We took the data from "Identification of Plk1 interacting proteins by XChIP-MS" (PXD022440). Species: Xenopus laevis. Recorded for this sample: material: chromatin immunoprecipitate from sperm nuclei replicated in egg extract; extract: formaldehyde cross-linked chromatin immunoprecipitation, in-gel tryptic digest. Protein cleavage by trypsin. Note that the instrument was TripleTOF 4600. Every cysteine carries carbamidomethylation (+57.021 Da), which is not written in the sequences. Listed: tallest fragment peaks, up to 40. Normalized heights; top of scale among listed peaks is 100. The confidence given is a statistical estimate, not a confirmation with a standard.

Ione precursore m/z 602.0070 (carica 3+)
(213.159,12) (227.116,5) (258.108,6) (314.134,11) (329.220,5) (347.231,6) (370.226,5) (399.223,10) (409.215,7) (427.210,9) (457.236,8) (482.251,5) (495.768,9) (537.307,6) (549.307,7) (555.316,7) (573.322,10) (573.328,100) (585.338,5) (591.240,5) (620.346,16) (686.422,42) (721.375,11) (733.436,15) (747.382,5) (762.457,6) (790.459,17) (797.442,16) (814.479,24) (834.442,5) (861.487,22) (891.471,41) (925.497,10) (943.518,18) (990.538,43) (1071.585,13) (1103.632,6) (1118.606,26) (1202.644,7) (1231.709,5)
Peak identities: 347.231 (y3); 573.322 (y5); 686.422 (y6); 814.479 (y7); 943.518 (y8); 1071.585 (y10); 620.346 (b6); 733.436 (b7); 790.459 (b8); 861.487 (b9); 990.538 (b10); 495.768 (b10^2); 1118.606 (b11); 329.220 (y3-18); 555.316 (y5-18); 797.442 (y7-17); 399.223 (y7-17^2); 925.497 (y8-18); 762.457 (a8)
Peptide call: AKVTGYLGAEQLPESLK (prob. 0.99)
Modified residues: none | Formula: C81H134N20O26 | Calculated monoisotopic mass: 1802.9778 Da | Precursor error: +11.8 ppm | Intensity explained: 54% | Bond coverage: 8 of 16 | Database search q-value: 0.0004 | Precursor neutral mass: 1802.999 Da